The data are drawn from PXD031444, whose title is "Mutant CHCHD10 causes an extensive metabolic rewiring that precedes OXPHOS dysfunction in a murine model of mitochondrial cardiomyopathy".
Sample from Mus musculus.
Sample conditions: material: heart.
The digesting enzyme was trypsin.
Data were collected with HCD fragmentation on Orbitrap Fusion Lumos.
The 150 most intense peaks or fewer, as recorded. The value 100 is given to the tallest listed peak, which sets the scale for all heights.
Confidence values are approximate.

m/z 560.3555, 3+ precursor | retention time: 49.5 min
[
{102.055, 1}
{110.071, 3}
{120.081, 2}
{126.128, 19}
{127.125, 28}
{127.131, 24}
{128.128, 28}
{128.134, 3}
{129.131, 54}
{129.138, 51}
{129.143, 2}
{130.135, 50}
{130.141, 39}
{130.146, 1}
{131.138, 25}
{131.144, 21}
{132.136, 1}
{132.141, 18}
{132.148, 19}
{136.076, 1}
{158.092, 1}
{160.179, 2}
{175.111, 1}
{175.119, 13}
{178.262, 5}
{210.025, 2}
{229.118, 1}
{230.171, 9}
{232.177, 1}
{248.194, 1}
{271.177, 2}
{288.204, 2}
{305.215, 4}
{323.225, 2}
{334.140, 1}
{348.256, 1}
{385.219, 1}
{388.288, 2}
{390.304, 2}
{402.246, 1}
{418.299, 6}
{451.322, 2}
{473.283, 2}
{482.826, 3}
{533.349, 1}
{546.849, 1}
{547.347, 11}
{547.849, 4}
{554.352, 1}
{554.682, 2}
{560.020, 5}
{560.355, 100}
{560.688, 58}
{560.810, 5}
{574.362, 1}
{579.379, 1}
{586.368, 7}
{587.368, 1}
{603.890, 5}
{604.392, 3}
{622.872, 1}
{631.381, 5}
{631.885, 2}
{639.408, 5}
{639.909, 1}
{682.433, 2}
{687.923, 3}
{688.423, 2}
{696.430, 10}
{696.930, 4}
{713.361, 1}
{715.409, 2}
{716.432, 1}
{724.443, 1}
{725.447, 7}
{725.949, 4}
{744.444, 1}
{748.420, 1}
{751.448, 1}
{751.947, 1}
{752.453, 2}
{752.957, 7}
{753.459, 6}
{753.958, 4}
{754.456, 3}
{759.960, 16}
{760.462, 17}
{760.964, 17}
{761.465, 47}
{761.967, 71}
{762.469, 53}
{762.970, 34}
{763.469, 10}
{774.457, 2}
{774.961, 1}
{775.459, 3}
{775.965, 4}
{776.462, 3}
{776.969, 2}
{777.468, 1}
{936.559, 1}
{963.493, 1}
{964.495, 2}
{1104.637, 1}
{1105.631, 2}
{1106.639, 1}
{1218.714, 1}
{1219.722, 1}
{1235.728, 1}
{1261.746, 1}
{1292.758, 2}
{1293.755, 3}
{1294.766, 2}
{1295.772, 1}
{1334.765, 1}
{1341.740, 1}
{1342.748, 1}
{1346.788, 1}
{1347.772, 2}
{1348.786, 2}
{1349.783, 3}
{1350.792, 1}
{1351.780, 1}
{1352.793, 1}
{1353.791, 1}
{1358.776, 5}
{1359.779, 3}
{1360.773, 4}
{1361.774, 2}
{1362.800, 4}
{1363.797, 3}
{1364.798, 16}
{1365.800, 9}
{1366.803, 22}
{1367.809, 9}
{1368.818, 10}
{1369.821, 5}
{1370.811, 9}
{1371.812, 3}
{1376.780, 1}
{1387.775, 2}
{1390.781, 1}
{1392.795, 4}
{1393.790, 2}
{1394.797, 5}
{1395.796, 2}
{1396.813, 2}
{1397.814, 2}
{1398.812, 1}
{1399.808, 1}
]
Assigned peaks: 102.055 = immonium E; 126.128 = reporter ion; 127.125 = reporter ion; 127.131 = reporter ion; 128.128 = reporter ion; 128.134 = reporter ion; 129.131 = reporter ion; 129.138 = reporter ion; 129.143 = reporter ion; 130.135 = reporter ion; 130.141 = reporter ion; 130.146 = reporter ion; 131.138 = reporter ion; 131.144 = reporter ion; 132.136 = reporter ion; 132.141 = reporter ion; 132.148 = reporter ion; 158.092 = y1-NH3; 175.119 = y1; 271.177 = y2-NH3; 288.204 = y2; 305.215 = cleaved tag; 385.219 = y3-NH3; 390.304 = a1; 402.246 = y3; 418.299 = b1; 473.283 = y4; 482.826 = b3++; 547.347 = b4++; 547.849 = b4++ isotope; 554.352 = precursor-H2O+++; 554.682 = precursor-NH3+++; 560.355 = precursor+++; 560.688 = precursor+++ isotope; 574.362 = y7++; 586.368 = y5; 587.368 = y5 isotope; 603.890 = b5++; 604.392 = b5++ isotope; 622.872 = y8-NH3++; 631.381 = y8++; 631.885 = y8++ isotope; 639.408 = b6++; 639.909 = b6++ isotope; 687.923 = b7-NH3++; 688.423 = b7-NH3++ isotope; 696.430 = b7++; 696.930 = b7++ isotope; 715.409 = y6; 1261.746 = y8
Shortlist: {"[+304.2071]-INK[+304.2071]ELANIR": "99%"}
Modified residues: a TMTpro tag on the N-terminus and a TMTpro tag on K3 | Calculated mass: 1678.0387 Da | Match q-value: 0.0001 | Residues the ladder does not order: none